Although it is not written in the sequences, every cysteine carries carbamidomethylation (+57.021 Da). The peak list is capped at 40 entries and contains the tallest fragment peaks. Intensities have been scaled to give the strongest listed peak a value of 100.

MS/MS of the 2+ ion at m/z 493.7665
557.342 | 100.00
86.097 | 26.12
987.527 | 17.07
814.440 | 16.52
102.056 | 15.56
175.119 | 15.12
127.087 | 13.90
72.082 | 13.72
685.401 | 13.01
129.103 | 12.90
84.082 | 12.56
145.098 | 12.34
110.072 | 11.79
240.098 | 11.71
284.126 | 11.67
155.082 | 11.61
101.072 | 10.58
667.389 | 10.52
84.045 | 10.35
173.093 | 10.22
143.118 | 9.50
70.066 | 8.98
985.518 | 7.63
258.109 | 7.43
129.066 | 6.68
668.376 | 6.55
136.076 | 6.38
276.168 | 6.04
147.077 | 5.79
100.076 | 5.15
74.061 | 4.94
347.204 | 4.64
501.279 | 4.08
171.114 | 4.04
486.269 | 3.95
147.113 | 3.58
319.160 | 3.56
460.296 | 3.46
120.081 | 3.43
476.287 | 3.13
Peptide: ATEQPAITR
Probability: 0.99
PTMs: none | Chemical formula: C41H71N13O15 | Theoretical neutral mass: 985.5193 Da | Error: -0.8 ppm | Matched intensity: 66% | Bond coverage: 5 of 8 | Measured neutral mass: 985.518 Da | Residues the ladder does not order: A1-T2, P5-I7
Ions assigned:
- 557.342: y5
- 86.097: imm(L/I)
- 814.440: y7
- 102.056: imm(E)
- 175.119: y1
- 685.401: y6
- 145.098: a2
- 240.098: int(EQ-H2O)
- 284.126: b3-H2O
- 155.082: b2-H2O
- 101.072: imm(Q)
- 667.389: y6-H2O
- 84.045: imm(E-H2O)
- 173.093: b2
- 70.066: imm(P)
- 258.109: int(EQ)
- 668.376: y6-NH3
- 276.168: y2
- 74.061: imm(T)

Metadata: Sample organism: Enterobacter cloacae. Sample conditions: strain: ATCC 23355; material: cell lysate; extract: streptavidin enrichment of click-labelled proteins. Digestion: trypsin. Instrument for these spectra: Q Exactive Plus. Fragment peaks have been charge-reduced to 1+ wherever their charge could be determined.